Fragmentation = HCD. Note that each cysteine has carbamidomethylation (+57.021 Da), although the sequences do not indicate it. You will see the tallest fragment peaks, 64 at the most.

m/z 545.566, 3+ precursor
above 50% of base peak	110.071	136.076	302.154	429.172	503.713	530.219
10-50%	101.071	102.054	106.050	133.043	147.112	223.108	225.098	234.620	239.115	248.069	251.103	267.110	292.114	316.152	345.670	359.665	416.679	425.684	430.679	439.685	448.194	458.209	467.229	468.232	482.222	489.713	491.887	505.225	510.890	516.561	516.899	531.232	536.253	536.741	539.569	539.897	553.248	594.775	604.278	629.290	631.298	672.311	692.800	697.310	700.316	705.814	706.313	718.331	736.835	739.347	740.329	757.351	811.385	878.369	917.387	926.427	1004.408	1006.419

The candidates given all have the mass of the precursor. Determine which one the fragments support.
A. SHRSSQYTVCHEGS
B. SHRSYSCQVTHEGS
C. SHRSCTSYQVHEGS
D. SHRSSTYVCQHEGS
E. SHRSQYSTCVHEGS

Option B, SHRSYSCQVTHEGS.

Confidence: 0.90
Ion assignments:
ion	m/z
y1 +S	106.050
y3 +EG	292.114
y4 +H	429.172
y5 +T	530.219
y6 +V	629.290
y7 +Q	757.351
y8 +C	917.387
y9 +S	1004.408
y12(2+) +RSY	705.814
y13(3+) +H	516.561
b2 +SH	225.098
b4 +RS	468.232
b4(2+)	234.620
b5 +Y	631.298
b5(2+)	316.152
b6 +S	718.331
b6(2+)	359.665
b7 +C	878.369
b7(2+)	439.685
b8 +Q	1006.419
b8(2+)	503.713
b9(2+) +V	553.248
b11(2+) +TH	672.311
b12(2+) +E	736.835
y7-H2O	739.347
y7-NH3	740.329
b6-H2O	700.316
b7-H2O(2+)	430.679
b10-H2O(2+)	594.775
parent-H2O(3+)	539.569
parent-NH3(3+)	539.897
internal SY-CO	223.108
internal TH	239.115
internal SC	248.069
internal SY	251.103
internal HE	267.110
internal VTHE	467.229
imm. Q	101.071
imm. E	102.054
imm. H	110.071
imm. C(cam)	133.043
imm. Y	136.076
y13(3+) isotope	516.899
y12(2+) isotope	706.313